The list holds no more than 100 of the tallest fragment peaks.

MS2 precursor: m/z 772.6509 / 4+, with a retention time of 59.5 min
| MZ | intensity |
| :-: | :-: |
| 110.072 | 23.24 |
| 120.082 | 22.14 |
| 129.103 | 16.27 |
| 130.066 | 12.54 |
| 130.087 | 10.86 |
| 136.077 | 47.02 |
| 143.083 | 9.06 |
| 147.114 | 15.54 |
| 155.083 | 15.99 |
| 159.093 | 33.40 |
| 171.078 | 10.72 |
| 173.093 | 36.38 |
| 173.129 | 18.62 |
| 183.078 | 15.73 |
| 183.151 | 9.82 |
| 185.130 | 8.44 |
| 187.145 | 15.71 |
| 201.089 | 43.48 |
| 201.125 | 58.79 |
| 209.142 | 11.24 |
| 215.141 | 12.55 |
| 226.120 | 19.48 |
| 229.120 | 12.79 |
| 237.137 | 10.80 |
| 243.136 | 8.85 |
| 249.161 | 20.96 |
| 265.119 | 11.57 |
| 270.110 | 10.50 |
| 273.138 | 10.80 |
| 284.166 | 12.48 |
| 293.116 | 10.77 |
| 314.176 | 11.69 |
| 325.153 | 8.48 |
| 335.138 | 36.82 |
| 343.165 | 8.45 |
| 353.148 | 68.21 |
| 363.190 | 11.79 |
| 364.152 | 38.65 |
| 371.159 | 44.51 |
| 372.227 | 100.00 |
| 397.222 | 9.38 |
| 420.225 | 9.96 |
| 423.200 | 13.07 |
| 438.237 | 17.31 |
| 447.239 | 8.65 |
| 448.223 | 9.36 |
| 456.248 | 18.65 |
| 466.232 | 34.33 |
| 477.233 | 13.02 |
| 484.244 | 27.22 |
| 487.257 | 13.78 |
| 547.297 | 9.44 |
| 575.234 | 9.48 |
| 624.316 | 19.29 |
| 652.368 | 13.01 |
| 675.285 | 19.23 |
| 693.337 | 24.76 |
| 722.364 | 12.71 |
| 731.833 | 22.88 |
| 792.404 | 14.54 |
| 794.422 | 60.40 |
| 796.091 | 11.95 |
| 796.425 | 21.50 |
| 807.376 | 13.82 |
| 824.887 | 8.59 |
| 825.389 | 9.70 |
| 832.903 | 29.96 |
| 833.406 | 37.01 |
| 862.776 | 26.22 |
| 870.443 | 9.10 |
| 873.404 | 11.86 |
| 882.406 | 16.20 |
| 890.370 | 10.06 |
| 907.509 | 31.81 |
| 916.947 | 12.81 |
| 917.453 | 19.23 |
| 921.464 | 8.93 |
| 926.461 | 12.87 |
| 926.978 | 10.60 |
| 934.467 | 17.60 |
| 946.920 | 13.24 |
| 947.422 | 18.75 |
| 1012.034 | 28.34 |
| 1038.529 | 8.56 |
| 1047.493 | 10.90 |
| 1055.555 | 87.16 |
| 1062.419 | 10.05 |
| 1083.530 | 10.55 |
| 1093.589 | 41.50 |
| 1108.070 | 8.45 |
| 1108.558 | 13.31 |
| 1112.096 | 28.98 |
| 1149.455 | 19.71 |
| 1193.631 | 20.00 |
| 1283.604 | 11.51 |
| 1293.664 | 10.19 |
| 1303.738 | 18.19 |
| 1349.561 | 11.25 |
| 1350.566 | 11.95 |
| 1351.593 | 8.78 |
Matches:
1. EASTIAEYISGYQRSQPIWIGLHDPQK, near certain, 99%
Modified residues: none
Elemental formula: C139H211N37O43
Monoisotopic mass: 3086.5461 Da
Mass error: +9.2 ppm
Explained intensity: 54%
Backbone bonds with an ion: 14 of 26
Stretches of unproven order: E1-A2, S3-I5, A6-E7, G11-Q16, P17-I18, G21-L22, P25-Q26
Peak labels: 110.072: immonium H, 129.103: y1-H2O, 130.087: y1-NH3, 136.077: immonium Y, 147.114: y1, 159.093: immonium W, 173.093: a2, 173.129: int(IS-CO), 183.078: b2-H2O, 185.130: int(IA), 187.145: int(TI-CO), 201.089: b2, 201.125: int(IS), 215.141: int(TI), 226.120: int(QP), 265.119: int(EY-CO), 270.110: b3-H2O, 293.116: int(EY), 314.176: int(IAE), 364.152: int(AEY), 371.159: b4-H2O, 372.227: y3, 423.200: int(GLHD), 484.244: b5-H2O, 487.257: y4, 547.297: y9^2, 624.316: y5, 652.368: y11^2, 794.422: y7, 796.091: y20^3, 796.425: y20^3 M+1, 862.776: y22^3, 907.509: y8, 1012.034: y17^2, 1055.555: y18^2, 1093.589: y9, 1112.096: y19^2, 1193.631: y20^2, 1293.664: y22^2, 1303.738: y11

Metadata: Source species: Homo sapiens. Peptides were generated by digestion with trypsin. Fragment ions were generated by HCD.